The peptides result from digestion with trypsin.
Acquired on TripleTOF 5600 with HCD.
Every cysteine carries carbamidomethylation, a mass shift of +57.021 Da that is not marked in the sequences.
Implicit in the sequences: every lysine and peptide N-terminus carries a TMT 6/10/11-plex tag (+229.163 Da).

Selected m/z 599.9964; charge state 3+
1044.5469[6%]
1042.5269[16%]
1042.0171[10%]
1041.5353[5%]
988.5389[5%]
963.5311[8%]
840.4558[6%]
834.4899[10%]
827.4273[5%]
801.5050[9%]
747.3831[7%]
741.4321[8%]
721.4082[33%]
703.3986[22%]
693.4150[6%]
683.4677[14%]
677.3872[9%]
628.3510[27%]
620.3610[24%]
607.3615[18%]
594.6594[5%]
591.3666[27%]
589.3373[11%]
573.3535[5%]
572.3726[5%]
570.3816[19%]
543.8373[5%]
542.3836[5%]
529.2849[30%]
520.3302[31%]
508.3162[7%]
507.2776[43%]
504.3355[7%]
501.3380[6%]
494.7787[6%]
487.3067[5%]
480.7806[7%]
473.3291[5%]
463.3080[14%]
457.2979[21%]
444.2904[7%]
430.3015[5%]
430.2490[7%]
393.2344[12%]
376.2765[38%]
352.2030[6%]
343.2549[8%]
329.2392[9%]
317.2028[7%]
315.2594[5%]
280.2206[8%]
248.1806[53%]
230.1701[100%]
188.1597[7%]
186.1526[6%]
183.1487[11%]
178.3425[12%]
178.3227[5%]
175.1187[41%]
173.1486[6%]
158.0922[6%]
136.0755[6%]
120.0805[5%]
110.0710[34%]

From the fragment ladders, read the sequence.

The neutral mass calculated from the precursor m/z 599.9964 and charge 3+ is 1796.967 Da.

y series, read from the C-terminus, starting from water plus a proton (19.018):
y1 376.2765: +357.2587 = K(+229.16)
y2 463.3080: +87.0315 = S
y3 520.3302: +57.0222 = G
y4 607.3615: +87.0313 = S
From the last y ion to the whole peptide (MH+): 1190.61 = residues left unassigned

Reading from the N-terminal end, the b series starts at a proton (1.007):
b1 393.2344: +392.2271 = Y with the terminal +229.16
b2 507.2776: +114.0432 = N
b3 620.3610: +113.0834 = L/I
b4 721.4082: +101.0472 = T
b5 834.4899: +113.0817 = L/I
b6 963.5311: +129.0412 = E

b 963.5311 plus y 607.3615 differs from the neutral mass plus two protons by 228.09 = a gap that fits M + P, or N + N (order open)

Putting the steps together: YNLTLE(228.09 Da)SGSK. This is not a full sequence. L stands for leucine or isoleucine, which have the same mass.

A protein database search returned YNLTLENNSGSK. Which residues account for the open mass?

The gap of 228.09 is NN, calculated 228.086.
Total: 1796.967 Da calculated, 1796.967 Da from the precursor.

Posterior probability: 0.99
Assigned peaks: y1 at 376.2765, y2 at 463.3080, y3 at 520.3302, y4 at 607.3615, b1 at 393.2344, b2 at 507.2776, b3 at 620.3610, b4 at 721.4082, b5 at 834.4899, b6 at 963.5311, y5-H2O++ at 352.2030, b4-H2O at 703.3986, a4 at 693.4150, imm Y at 136.0755, whole tag at 230.1701